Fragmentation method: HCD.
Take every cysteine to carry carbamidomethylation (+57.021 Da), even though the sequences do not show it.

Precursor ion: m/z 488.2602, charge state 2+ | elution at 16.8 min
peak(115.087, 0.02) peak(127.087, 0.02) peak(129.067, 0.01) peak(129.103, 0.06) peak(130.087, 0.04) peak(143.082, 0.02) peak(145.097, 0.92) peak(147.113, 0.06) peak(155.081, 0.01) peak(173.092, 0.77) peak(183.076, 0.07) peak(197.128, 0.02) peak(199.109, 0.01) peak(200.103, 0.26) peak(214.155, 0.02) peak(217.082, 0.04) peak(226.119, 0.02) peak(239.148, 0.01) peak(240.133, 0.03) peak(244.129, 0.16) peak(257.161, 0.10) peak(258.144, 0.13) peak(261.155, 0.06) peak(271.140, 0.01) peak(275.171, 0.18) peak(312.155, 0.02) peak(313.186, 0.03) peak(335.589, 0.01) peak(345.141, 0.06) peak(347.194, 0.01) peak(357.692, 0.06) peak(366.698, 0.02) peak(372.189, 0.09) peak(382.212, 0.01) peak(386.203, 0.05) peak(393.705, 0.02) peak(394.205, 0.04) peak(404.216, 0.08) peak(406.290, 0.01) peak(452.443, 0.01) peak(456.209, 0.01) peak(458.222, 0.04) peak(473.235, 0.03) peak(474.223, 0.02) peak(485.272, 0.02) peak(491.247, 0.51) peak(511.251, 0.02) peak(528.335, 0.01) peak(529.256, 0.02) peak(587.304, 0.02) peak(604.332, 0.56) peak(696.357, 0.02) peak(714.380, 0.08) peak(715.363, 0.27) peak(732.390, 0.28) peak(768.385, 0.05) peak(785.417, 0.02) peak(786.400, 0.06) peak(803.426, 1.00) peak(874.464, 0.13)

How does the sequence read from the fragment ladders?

Precursor m/z 488.2602 at 2+ works out to 974.506 Da neutral mass.

y ions read from the C-terminal end; the starting point is water plus a proton (19.018):
y1 147.113: +128.095 = K
y2 275.171: +128.058 = Q
y3 404.216: +129.045 = E
y4 491.247: +87.031 = S
y5 604.332: +113.085 = L/I
y6 732.390: +128.058 = Q
y7 803.426: +71.036 = A
y8 874.464: +71.038 = A
Going from the last y ion to the whole peptide (MH+): 101.05 = T

Start at 1.007 (a proton) and follow the b series from the N-terminus:
b2 173.092: +172.085 = perhaps A + T (order unknown)
b3 244.129: +71.037 = A
b4 372.189: +128.060 = Q
b5 485.272: +113.083 = L/I

The matched sequence, TAAQISEQK, has a theoretical mass of 974.503 Da. The mass differences alone cannot distinguish L from I.

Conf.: 0.99
Labelled peaks: y7 = 803.426 | a2 = 145.097 | b2 = 173.092 | y5 = 604.332 | y4 = 491.247 | y6 = 732.390 | y6-NH3 = 715.363 | internal AQ = 200.103 | y2 = 275.171 | b3 = 244.129 | y8 = 874.464 | y2-NH3 = 258.144 | y2-H2O = 257.161 | b4 = 372.189 | y6-H2O = 714.380 | y3 = 404.216 | y1-H2O = 129.103 | y7-NH3 = 786.400 | y1 = 147.113 | internal SEQ = 345.141 | y6-H2O(2+) = 357.692 | y3-H2O = 386.203 | internal QISE = 458.222 | internal SE = 217.082 | y1-NH3 = 130.087 | internal AQI = 313.186 | y4-H2O = 473.235 | y4-NH3 = 474.223 | internal AA = 143.082 | y7-NH3(2+) = 393.705 | internal AA-CO = 115.087 | b3-H2O = 226.119 | y6(2+) = 366.698 | y5-NH3 = 587.304 | y7-H2O = 785.417 | b5 = 485.272 | internal AAQ = 271.140 | b2-H2O = 155.081